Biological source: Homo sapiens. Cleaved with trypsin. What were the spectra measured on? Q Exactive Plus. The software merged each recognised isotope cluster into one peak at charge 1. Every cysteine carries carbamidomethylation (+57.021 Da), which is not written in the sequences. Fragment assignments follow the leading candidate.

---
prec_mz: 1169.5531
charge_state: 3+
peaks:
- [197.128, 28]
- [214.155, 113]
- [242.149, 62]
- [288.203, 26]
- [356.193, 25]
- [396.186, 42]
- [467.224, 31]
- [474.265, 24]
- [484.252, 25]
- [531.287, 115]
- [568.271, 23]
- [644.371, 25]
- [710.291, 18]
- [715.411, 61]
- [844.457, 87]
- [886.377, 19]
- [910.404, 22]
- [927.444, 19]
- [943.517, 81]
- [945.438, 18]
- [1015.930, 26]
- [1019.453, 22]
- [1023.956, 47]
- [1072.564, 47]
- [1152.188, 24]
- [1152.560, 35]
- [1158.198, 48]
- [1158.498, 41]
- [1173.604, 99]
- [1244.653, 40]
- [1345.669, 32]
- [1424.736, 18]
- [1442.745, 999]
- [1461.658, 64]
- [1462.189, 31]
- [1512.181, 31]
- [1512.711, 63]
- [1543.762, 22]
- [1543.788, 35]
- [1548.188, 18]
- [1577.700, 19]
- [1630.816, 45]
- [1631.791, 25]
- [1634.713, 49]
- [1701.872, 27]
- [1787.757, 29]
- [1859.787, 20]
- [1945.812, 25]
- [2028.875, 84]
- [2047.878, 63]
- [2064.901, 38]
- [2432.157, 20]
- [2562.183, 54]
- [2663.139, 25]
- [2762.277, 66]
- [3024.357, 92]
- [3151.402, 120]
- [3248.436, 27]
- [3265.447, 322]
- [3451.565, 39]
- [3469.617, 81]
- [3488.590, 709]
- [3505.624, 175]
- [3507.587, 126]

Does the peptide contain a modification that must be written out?
None to report.

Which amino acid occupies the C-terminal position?
R = arginine.

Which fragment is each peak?
288.20 [y2] | 474.27 [y4] | 531.29 [y5] | 644.37 [y6] | 715.41 [y7] | 844.46 [y8] | 943.52 [y9] | 1072.56 [y10] | 1173.60 [y11] | 1244.65 [y12] | 1345.67 [y13] | 1442.75 [y14] | 1543.79 [y15] | 1630.82 [y16] | 1701.87 [y17] | 1152.56 [y22^2] | 2562.18 [y24] | 2762.28 [y26] | 1461.66 [y27^2] | 1512.18 [y28^2] | 3151.40 [y30] | 3265.45 [y31] | 242.15 [b2] | 356.19 [b3] | 484.25 [b5] | 945.44 [b9] | 2064.90 [b19] | 1424.74 [y14-H2O] | 3248.44 [y31-NH3] | 396.19 [b4-NH3] | 467.22 [b5-NH3] | 568.27 [b6-NH3] | 927.44 [b9-H2O] | 1787.76 [b16-H2O] | 1859.79 [b17-NH3] | 1945.81 [b18-H2O] | 2047.88 [b19-NH3] | 1023.96 [b19-H2O^2] | 1158.50 [b22-H2O^2] | 214.16 [a2]

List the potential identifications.
1) QINGATCSIEEEKESEASTPTATEVEALGGELR (99%)